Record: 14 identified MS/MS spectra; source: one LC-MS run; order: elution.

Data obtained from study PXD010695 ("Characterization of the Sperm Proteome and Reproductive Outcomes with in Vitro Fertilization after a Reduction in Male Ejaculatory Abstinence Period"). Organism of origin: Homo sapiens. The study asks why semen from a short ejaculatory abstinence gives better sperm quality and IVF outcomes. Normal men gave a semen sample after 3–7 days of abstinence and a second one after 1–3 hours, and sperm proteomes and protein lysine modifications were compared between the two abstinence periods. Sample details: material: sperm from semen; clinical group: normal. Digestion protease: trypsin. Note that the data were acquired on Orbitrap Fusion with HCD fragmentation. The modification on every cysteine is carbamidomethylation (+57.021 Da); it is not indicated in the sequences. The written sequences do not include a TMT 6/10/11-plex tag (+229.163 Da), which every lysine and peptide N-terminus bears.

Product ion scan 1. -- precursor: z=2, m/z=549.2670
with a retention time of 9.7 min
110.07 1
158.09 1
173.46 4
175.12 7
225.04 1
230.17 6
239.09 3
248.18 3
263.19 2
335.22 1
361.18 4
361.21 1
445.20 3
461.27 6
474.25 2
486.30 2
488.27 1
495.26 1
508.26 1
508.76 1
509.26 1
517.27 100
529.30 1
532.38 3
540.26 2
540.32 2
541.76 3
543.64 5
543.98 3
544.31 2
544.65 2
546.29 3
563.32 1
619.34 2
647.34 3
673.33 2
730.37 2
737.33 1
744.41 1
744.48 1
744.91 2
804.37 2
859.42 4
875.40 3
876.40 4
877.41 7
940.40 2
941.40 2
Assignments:
175.12  y1
737.33  y6
361.21  b1
546.29  b3
647.34  b4
158.09  y1-NH3
673.33  y6-CH4SO
730.37  b5-CH4SO
859.42  b6-CH4SO
619.34  a4
517.27  precursor-CH4SO^2
540.26  precursor-H2O^2
230.17  intact tag
Putative peptide: MGQTM[Oxidation]ER
ID confidence: 0.90
Molecular formula: C40[13C]4H77N12[15N]O15S2; Mass error: -1.2 ppm; Source protein: Heterogeneous nuclear ribonucleoprotein M (HNRNPM, P52272); Protein's organism: Homo sapiens

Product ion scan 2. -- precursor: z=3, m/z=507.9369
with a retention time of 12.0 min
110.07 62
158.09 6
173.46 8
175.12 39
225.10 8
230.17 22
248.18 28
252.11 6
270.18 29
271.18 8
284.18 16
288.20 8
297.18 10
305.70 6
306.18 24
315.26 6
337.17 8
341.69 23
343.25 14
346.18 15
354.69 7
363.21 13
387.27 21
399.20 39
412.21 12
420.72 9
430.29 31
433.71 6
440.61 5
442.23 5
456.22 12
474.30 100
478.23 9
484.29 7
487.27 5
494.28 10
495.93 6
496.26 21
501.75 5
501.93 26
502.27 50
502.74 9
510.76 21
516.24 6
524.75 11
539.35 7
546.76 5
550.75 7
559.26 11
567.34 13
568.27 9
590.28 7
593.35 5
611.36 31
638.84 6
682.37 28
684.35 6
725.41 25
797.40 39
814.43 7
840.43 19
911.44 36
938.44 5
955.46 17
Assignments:
175.12  y1
288.20  y2
387.27  y3
474.30  y4
611.36  y5
306.18  y5^2
725.41  y6
363.21  y6^2
840.43  y7
420.72  y7^2
955.46  y8
478.23  y8^2
546.76  y9^2
590.28  y10^2
343.25  b1
430.29  b2
567.34  b3
284.18  b3^2
682.37  b4
341.69  b4^2
797.40  b5
399.20  b5^2
911.44  b6
456.22  b6^2
524.75  b7^2
568.27  b8^2
158.09  y1-NH3
271.18  y2-NH3
593.35  y5-H2O
297.18  y5-H2O^2
354.69  y6-NH3^2
412.21  y7-NH3^2
938.44  y8-NH3
516.24  b7-NH3^2
559.26  b8-H2O^2
315.26  a1
539.35  a3
501.93  precursor-H2O^3
502.27  precursor-NH3^3
225.10  internal-SH
252.11  internal-NH
110.07  imm. H
230.17  intact tag
Putative peptide: LSHDDNHSVLR
ID confidence: 0.99
Molecular formula: C61[13C]4H105N20[15N]O21; Mass error: -0.6 ppm; Source protein: Coiled-coil domain-containing protein 63 (CCDC63, Q8NA47); Protein's organism: Homo sapiens

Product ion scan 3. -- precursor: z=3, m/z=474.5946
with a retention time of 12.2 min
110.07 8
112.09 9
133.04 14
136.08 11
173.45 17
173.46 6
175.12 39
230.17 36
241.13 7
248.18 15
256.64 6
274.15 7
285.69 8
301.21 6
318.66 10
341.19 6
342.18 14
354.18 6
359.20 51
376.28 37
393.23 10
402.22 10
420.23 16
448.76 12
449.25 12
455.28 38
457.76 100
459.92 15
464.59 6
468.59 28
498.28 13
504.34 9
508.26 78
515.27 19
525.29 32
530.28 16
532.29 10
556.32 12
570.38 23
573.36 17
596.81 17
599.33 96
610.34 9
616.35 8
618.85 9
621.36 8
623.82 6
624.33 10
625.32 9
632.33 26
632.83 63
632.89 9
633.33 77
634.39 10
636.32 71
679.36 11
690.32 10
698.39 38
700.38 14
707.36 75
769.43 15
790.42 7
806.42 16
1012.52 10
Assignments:
175.12  y1
359.20  y3
616.35  y5
457.76  y8^2
515.27  y9^2
393.23  b1
508.26  b2
636.32  b3
707.36  b4
806.42  b5
532.29  b7^2
624.33  b9^2
341.19  y3-H2O
342.18  y3-NH3
498.28  y4-NH3
599.33  y5-NH3
698.39  y6-NH3
769.43  y7-NH3
448.76  y8-H2O^2
449.25  y8-NH3^2
1012.52  y9-NH3
679.36  a4
468.59  precursor-H2O^3
112.09  imm. R-NH3
136.08  imm. Y
230.17  intact tag
Putative peptide: YDQAVTRPSR
ID confidence: 0.99
Molecular formula: C58[13C]4H101N18[15N]O19; Mass error: -0.4 ppm; Source protein: IQ domain-containing protein N (IQCN, Q9H0B3); Protein's organism: Homo sapiens

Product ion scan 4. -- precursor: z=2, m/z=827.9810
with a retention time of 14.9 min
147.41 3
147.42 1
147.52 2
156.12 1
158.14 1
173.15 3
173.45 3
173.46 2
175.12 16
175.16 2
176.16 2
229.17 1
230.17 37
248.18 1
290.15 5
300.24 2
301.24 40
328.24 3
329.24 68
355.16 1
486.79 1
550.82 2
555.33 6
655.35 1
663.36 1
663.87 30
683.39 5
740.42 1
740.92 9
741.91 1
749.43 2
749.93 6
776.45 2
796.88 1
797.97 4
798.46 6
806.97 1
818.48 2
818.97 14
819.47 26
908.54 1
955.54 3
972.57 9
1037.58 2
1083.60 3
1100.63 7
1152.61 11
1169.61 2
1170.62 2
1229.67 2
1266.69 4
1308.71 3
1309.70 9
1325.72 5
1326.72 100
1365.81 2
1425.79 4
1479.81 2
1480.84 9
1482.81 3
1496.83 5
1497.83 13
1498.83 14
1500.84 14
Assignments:
175.12  y1
290.15  y2
776.45  y4
972.57  y6
486.79  y6^2
1100.63  y7
550.82  y7^2
1229.67  y8
1326.72  y9
663.87  y9^2
329.24  b1
555.33  b3
683.39  b4
1365.81  b8
1480.84  b9
740.92  b9^2
955.54  y6-NH3
1083.60  y7-NH3
1308.71  y9-H2O
1309.70  y9-NH3
655.35  y9-NH3^2
301.24  a1
818.97  precursor-H2O^2
819.47  precursor-NH3^2
355.16  internal-PEQ
908.54  internal-PEQPVK
230.17  intact tag
Putative peptide: VPEQPVKEDR
ID confidence: 0.99
Molecular formula: C67[13C]8H125N17[15N]2O22; Mass error: +1.1 ppm; Source protein: A-kinase anchor protein 3 (AKAP3, O75969); Protein's organism: Homo sapiens

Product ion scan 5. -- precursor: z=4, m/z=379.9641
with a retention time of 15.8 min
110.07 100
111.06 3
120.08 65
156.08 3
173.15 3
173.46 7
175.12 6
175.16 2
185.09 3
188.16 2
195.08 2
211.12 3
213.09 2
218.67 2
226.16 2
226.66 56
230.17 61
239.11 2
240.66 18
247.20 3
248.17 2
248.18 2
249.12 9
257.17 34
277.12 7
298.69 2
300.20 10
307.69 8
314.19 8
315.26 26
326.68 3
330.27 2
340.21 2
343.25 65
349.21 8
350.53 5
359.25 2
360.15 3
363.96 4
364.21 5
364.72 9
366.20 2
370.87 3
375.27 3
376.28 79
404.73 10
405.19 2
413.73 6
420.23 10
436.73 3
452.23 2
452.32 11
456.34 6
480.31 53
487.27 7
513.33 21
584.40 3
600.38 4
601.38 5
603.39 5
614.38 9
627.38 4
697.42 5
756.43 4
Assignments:
376.28  y1
513.33  y2
257.17  y2^2
614.38  y3
307.69  y3^2
343.25  b1
480.31  b2
240.66  b2^2
627.38  b3
314.19  b3^2
756.43  b4
452.23  b5^2
359.25  y1-NH3
298.69  y3-H2O^2
697.42  y4-CH4SO
436.73  y5-H2O^2
315.26  a1
452.32  a2
363.96  precursor-CH4SO^4
211.12  internal-TH-CO
239.11  internal-TH
249.12  internal-FE-CO
277.12  internal-FE
110.07  imm. H
120.08  imm. F
230.17  intact tag
364.21  precursor-CH4SO^4 iso1
Putative peptide: LHFEM[Oxidation]THK
ID confidence: 0.99
Molecular formula: C63[13C]8H111N15[15N]2O17S; Mass error: -0.0 ppm; Source protein: A-kinase anchor protein 3 (AKAP3, O75969); Protein's organism: Homo sapiens

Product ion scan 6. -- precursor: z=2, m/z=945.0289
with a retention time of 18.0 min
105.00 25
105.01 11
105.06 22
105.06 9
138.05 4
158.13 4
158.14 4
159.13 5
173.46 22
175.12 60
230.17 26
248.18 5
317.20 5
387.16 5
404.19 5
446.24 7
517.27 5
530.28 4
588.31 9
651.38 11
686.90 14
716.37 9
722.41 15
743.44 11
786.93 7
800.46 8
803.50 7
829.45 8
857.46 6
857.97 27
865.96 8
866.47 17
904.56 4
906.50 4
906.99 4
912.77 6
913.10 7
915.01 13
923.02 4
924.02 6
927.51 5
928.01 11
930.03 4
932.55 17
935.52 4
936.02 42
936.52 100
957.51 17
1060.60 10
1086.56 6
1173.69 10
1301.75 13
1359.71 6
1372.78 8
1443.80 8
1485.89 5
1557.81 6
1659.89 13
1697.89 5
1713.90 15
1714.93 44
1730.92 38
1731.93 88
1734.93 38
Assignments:
175.12  y1
404.19  y3
517.27  y4
588.31  y5
716.37  y6
829.45  y7
957.51  y8
1086.56  y9
1443.80  y10
722.41  y10^2
786.93  y11^2
317.20  b1
446.24  b2
803.50  b3
932.55  b4
1060.60  b5
1173.69  b6
1301.75  b7
651.38  b7^2
1372.78  b8
686.90  b8^2
743.44  b9^2
800.46  b10^2
1714.93  b11
857.97  b11^2
387.16  y3-NH3
904.56  a4
936.02  precursor-H2O^2
936.52  precursor-NH3^2
230.17  intact tag
Putative peptide: SEKEQLQALNDR
ID confidence: 0.99
Molecular formula: C74[13C]8H139N21[15N]2O27; Mass error: +0.7 ppm; Source protein: Neurofilament heavy polypeptide (NEFH, P12036); Protein's organism: Homo sapiens

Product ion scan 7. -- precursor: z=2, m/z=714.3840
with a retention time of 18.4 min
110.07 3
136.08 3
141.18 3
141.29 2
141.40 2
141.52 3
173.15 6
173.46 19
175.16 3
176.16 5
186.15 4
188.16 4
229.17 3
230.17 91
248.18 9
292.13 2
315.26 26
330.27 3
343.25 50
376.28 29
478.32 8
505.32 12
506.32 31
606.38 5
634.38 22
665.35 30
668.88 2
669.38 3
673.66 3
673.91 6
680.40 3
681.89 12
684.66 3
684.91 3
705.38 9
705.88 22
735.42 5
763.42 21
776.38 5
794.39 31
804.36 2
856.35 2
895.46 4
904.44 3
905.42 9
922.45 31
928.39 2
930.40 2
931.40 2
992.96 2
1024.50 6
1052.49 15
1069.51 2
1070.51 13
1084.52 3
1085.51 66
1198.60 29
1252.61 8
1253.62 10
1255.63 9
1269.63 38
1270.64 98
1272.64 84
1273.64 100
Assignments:
376.28  y1
505.32  y2
665.35  y3
794.39  y4
922.45  y5
1085.51  y6
343.25  b1
506.32  b2
634.38  b3
763.42  b4
1052.49  b6
776.38  y4-H2O
904.44  y5-H2O
315.26  a1
478.32  a2
606.38  a3
735.42  a4
1024.50  a6
705.38  precursor-H2O^2
705.88  precursor-NH3^2
292.13  internal-YQ
136.08  imm. Y
230.17  intact tag
Putative peptide: LYQECEK
ID confidence: 0.99
Molecular formula: C57[13C]8H104N12[15N]2O19S; Mass error: +0.2 ppm

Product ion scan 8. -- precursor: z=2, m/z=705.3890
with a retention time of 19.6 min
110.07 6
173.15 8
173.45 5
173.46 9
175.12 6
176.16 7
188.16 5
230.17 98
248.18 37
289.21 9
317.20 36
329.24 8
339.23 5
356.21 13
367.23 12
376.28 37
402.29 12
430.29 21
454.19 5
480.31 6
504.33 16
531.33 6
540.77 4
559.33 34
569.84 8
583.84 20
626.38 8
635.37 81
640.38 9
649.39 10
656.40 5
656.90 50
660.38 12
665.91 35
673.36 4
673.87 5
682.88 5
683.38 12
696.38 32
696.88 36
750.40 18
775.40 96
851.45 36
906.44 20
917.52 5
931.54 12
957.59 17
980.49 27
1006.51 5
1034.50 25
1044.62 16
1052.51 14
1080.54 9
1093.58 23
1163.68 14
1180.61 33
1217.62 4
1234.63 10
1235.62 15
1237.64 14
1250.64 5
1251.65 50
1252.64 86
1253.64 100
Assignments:
376.28  y1
504.33  y2
635.37  y3
750.40  y4
851.45  y5
980.49  y6
1093.58  y7
317.20  b1
430.29  b2
559.33  b3
660.38  b4
775.40  b5
906.44  b6
1034.50  b7
289.21  a1
402.29  a2
531.33  a3
1006.51  a7
696.38  precursor-H2O^2
696.88  precursor-NH3^2
230.17  intact tag
Putative peptide: SLETDMQK
ID confidence: 0.99
Molecular formula: C54[13C]8H106N12[15N]2O20S; Mass error: -0.2 ppm; Source protein: Fibrous sheath-interacting protein 2 (FSIP2, Q5CZC0); Protein's organism: Homo sapiens

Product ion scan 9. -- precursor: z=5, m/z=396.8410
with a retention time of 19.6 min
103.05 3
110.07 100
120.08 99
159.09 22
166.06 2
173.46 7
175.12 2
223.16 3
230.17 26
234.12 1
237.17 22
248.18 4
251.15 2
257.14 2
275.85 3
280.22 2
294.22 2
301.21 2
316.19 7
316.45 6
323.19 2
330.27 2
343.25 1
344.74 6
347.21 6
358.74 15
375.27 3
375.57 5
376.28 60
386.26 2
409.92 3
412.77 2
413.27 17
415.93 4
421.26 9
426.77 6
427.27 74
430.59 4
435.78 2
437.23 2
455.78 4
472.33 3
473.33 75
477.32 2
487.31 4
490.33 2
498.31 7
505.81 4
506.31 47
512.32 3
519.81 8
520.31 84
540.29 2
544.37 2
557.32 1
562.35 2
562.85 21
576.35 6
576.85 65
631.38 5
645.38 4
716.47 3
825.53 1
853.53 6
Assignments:
376.28  y1
473.33  y2
237.17  y2^2
544.37  y3
294.22  b1^2
716.47  b2
358.74  b2^2
853.53  b3
427.27  b3^2
520.31  b4^2
347.21  b4^3
576.85  b5^2
645.38  b6^2
430.59  b6^3
825.53  a3
223.16  internal-IH-CO
251.15  internal-IH
437.23  internal-HWI
110.07  imm. H
120.08  imm. F
159.09  imm. W
230.17  intact tag
Putative peptide: KEHWIHFAPK
ID confidence: 0.99
Molecular formula: C87[13C]12H149N20[15N]3O19; Mass error: -1.4 ppm; Source protein: Dynein axonemal heavy chain 3 (DNAH3, Q8TD57); Protein's organism: Homo sapiens

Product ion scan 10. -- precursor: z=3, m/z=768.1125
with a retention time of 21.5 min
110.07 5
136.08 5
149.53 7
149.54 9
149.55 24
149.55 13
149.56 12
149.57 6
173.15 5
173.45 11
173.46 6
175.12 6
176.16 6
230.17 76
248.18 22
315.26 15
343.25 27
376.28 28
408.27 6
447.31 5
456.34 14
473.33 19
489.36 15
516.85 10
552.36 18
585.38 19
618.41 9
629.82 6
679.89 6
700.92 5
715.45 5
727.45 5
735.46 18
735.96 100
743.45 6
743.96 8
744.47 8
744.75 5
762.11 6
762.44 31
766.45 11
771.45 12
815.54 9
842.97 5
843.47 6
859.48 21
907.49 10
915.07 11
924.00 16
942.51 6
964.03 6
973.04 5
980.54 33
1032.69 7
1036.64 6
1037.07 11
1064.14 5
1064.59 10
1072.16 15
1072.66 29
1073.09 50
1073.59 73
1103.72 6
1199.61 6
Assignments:
376.28  y1
489.36  y2
618.41  y3
1032.69  y5
516.85  y5^2
1103.72  y6
552.36  y6^2
766.45  y10^2
859.48  y12^2
924.00  y13^2
980.54  y14^2
343.25  b1
456.34  b2
585.38  b3
771.45  b5
942.51  b7
1199.61  b9
842.97  b12^2
907.49  b13^2
964.03  b14^2
315.26  a1
743.45  a5
762.11  precursor-H2O^3
762.44  precursor-NH3^3
230.17  intact tag
843.47  b12^2 iso1
Putative peptide: ILEGEGNQEAGKELK
ID confidence: 0.99
Molecular formula: C92[13C]12H175N22[15N]3O32; Mass error: +0.4 ppm; Source protein: Glutamine-rich protein 2 (QRICH2, Q9H0J4); Protein's organism: Homo sapiens

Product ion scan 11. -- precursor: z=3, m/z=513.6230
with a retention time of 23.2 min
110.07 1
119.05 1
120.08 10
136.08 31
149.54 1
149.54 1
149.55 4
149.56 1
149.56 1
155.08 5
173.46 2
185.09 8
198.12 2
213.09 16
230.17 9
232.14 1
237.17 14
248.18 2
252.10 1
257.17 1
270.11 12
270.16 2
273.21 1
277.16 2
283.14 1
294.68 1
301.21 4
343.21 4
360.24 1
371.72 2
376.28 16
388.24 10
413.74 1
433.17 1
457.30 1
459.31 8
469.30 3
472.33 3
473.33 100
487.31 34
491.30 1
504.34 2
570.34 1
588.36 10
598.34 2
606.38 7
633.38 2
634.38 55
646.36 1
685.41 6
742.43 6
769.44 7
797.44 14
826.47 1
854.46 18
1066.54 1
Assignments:
376.28  y1
473.33  y2
237.17  y2^2
588.36  y3
294.68  y3^2
685.41  y4
343.21  y4^2
742.43  y5
371.72  y5^2
301.21  b1
388.24  b2
487.31  b3
634.38  b4
797.44  b5
854.46  b6
1066.54  b8
570.34  y3-H2O
469.30  b3-H2O
273.21  a1
360.24  a2
459.31  a3
606.38  a4
769.44  a5
826.47  a6
155.08  internal-GP
185.09  internal-PD-CO
213.09  internal-PD
270.11  internal-GPD
433.17  internal-YGPD
120.08  imm. F
136.08  imm. Y
230.17  intact tag
Putative peptide: ASVFYGPDPK
ID confidence: 0.99
Molecular formula: C67[13C]8H113N13[15N]2O19; Mass error: -4.8 ppm; Source protein: Inactive serine protease 54 (PRSS54, Q6PEW0); Protein's organism: Homo sapiens

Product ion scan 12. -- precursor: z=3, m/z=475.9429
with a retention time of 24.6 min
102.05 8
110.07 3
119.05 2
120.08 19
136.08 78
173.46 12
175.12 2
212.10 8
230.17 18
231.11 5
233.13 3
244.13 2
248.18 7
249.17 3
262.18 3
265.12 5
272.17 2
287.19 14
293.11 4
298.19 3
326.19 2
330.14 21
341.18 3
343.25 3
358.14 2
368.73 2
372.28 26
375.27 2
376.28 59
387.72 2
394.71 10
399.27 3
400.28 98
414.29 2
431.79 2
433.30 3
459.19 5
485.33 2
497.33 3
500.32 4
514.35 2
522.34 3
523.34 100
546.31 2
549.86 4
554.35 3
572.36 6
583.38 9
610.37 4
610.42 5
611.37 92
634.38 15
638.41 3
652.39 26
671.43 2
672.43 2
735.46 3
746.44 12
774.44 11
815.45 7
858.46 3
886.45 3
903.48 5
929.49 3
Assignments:
376.28  y1
523.34  y2
262.18  y2^2
652.39  y3
815.45  y4
929.49  y5
287.19  b1
400.28  b2
497.33  b3
611.37  b4
774.44  b5
903.48  b6
634.38  y3-H2O
886.45  b6-NH3
372.28  a2
583.38  a4
746.44  a5
212.10  internal-PN
265.12  internal-YE-CO
293.11  internal-YE
102.05  imm. E
120.08  imm. F
136.08  imm. Y
230.17  intact tag
Putative peptide: GIPNYEFK
ID confidence: 0.99
Molecular formula: C62[13C]8H106N12[15N]2O17; Mass error: -0.1 ppm; Source protein: Ubiquitin recognition factor in ER-associated degradation protein 1 (UFD1, Q92890); Protein's organism: Homo sapiens

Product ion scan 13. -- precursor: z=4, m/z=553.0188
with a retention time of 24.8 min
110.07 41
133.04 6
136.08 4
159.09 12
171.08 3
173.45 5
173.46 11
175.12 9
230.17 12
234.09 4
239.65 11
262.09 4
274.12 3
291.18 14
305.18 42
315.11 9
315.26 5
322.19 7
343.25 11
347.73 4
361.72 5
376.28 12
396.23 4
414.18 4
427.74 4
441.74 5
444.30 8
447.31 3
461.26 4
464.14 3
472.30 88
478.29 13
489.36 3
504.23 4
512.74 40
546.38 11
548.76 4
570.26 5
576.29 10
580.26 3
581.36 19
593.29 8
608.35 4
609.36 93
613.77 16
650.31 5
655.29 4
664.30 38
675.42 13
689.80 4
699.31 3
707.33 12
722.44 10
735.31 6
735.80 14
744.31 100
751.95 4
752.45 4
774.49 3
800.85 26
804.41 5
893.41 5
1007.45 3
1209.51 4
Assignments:
175.12  y1
322.19  y2
478.29  y3
239.65  y3^2
512.74  y7^2
570.26  y8^2
613.77  y9^2
664.30  y10^2
744.31  y11^2
800.85  y12^2
343.25  b1
472.30  b2
609.36  b3
305.18  b3^2
722.44  b4
361.72  b4^2
441.74  b5^2
593.29  b8^2
650.31  b9^2
461.26  y3-NH3
576.29  y4-NH3
707.33  y5-NH3
893.41  y6-NH3
1007.45  y7-NH3
504.23  y7-NH3^2
1209.51  y9-NH3
655.29  y10-H2O^2
735.31  y11-H2O^2
735.80  y11-NH3^2
315.26  a1
444.30  a2
581.36  a3
548.76  precursor-NH3^4
234.09  internal-CT-CO
262.09  internal-CT
274.12  internal-IC
464.14  internal-CTSD
110.07  imm. H
133.04  imm. C(cam)
159.09  imm. W
230.17  intact tag
Putative peptide: IEHICTSDNWMDRFR
ID confidence: 0.99
Molecular formula: C92[13C]4H146N27[15N]O28S2; Mass error: +2.4 ppm; Source protein: Epididymal secretory protein E3-beta (EDDM3B, P56851); Protein's organism: Homo sapiens

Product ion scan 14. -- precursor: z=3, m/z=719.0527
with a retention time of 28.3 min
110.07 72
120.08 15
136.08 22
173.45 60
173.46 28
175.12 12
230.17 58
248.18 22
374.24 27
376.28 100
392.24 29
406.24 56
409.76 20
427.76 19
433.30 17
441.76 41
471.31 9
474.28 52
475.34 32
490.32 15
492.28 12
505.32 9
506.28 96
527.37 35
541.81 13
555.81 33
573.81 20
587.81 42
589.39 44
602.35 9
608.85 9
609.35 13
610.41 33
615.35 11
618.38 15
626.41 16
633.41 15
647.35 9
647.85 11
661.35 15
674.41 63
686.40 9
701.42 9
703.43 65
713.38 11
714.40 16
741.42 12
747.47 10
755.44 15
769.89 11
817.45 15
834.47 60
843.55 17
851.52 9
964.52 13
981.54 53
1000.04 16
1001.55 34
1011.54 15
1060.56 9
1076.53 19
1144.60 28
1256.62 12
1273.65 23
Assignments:
376.28  y1
475.34  y2
589.39  y3
703.43  y4
834.47  y5
981.54  y6
1144.60  y7
1273.65  y8
527.37  b3
674.41  b4
406.24  b5^2
441.76  b6^2
1011.54  b7
506.28  b7^2
587.81  b8^2
661.35  b9^2
686.40  y4-NH3
817.45  y5-NH3
964.52  y6-NH3
1256.62  y8-NH3
610.41  b4-CH4SO
747.47  b5-CH4SO
713.38  precursor-NH3^3
110.07  imm. H
120.08  imm. F
136.08  imm. Y
230.17  intact tag
Putative peptide: LALM[Oxidation]HAEYFMNNVK
ID confidence: 0.99
Molecular formula: C92[13C]8H157N21[15N]2O25S2; Mass error: -0.4 ppm; Source protein: Kelch-like protein 10 (KLHL10, Q6JEL2); Protein's organism: Homo sapiens